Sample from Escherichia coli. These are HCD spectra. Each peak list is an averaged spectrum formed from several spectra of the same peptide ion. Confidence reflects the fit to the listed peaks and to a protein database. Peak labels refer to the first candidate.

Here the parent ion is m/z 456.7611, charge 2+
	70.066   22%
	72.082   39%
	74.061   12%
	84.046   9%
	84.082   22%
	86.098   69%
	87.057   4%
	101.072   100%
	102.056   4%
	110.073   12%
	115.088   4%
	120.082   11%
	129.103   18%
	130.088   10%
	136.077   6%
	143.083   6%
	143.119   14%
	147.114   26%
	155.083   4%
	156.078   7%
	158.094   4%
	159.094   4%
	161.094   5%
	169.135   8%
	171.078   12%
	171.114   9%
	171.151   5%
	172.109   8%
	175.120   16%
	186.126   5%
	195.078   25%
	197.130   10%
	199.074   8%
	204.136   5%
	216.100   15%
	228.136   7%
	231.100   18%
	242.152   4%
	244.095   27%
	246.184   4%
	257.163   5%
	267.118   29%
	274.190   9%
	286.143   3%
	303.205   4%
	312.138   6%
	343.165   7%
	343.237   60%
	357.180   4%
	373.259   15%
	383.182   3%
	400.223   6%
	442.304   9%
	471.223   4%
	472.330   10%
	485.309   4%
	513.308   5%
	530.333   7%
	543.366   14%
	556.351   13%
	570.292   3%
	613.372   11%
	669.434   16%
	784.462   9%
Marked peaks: {"y1 +K": 147.11, "y2 +V": 246.18, "y3 +P": 343.24, "y4 +V": 442.30, "y5 +N": 556.35, "y6 +L": 669.43, "y7 +D": 784.46, "b2 +[Carbamidomethyl]-AD": 244.10, "b3 +L": 357.18, "b4 +N": 471.22, "b5 +V": 570.29, "y1-H2O": 129.10, "y1-NH3": 130.09, "a1": 101.07, "a2": 216.10, "internal VP-CO": 169.14, "internal VP": 197.13, "internal LN": 228.14, "internal DLN": 343.17, "imm. P": 70.07, "imm. V": 72.08, "imm. K-NH3": 84.08, "imm. L/I": 86.10, "imm. N": 87.06}
Likeliest peptide: [Carbamidomethyl]-ADLNVPVK
Probability: 95%
Formula: C40H69N11O13
Monoisotopic mass: 911.5076 Da
Explained intensity: 59%
Backbone bonds with an ion: 7 of 7
Protein's organism: Escherichia coli
Stretches of unproven order: none